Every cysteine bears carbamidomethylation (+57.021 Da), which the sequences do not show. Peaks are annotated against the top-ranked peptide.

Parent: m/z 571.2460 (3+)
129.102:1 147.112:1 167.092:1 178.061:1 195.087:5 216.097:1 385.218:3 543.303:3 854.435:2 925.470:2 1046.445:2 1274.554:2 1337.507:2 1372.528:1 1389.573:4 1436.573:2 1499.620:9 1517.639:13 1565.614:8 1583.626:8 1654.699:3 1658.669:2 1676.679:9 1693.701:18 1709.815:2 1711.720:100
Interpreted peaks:
ion	m/z
y1 +K	147.112
y11	1274.554
y12 +D	1389.573
y13 +Q	1517.639
y14 +H	1654.699
b2 +GH	195.087
b12	1337.507
b13 +V	1436.573
b14 +E	1565.614
y1-H2O	129.102
y13-H2O	1499.620
a2	167.092
parent	1711.720
Putative peptide: GHQDVEAAQAEYVEK and a calcium ion in place of two protons (+37.947 Da), position not fixed by the fragments
Estimated probability: 0.90
Runners-up: none in contention
Observed mass: 1710.716 Da

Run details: Derived from Mus musculus. Conditions of this sample: material: CD4+ effector T cells; extract: Strep-Tactin affinity purification of PD-1 complexes. Proteins were proteolysed with trypsin. Note that the instrument was Orbitrap Fusion Lumos. Charge deconvolution was applied to those fragments whose charge was readable.